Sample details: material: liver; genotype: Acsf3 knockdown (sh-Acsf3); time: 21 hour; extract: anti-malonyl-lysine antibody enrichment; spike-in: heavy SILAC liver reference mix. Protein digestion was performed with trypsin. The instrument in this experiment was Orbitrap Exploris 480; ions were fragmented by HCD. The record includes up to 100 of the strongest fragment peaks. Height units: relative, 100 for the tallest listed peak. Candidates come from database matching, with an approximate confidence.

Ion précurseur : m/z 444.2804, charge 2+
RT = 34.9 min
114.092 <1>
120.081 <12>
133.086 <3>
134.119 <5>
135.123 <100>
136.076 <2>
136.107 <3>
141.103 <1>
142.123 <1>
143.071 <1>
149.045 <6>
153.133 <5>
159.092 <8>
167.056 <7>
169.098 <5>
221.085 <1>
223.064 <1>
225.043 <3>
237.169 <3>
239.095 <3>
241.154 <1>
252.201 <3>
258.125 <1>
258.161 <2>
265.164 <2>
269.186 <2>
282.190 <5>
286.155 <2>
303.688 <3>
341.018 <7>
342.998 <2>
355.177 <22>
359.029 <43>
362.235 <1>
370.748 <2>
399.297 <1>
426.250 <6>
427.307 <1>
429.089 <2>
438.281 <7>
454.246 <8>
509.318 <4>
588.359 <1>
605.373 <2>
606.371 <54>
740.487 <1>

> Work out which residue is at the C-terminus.
K (lysine).

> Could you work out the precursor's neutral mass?
Result 886.546 Da; calc: (m/z − 1.00728) × 2.

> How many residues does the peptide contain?
7 residues long.

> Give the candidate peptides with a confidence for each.
FK[Label:13C(6)]PAWVK[Label:13C(6)]
Probability: 99%
Other contenders: n/a

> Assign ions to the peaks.
| m/z | ion |
|---|---|
| 120.081 | imm F |
| 135.123 | y1-H2O |
| 136.107 | y1-NH3 |
| 153.133 | y1 |
| 159.092 | imm W |
| 252.201 | y2 |
| 265.164 | b2-NH3 |
| 282.190 | b2 |
| 303.688 | y5 2+ |
| 355.177 | int. PAW |
| 362.235 | y6-NH3 2+ |
| 370.748 | y6 2+ |
| 438.281 | y3 |
| 454.246 | int. PAWV |
| 509.318 | y4 |
| 606.371 | y5 |
| 740.487 | y6 |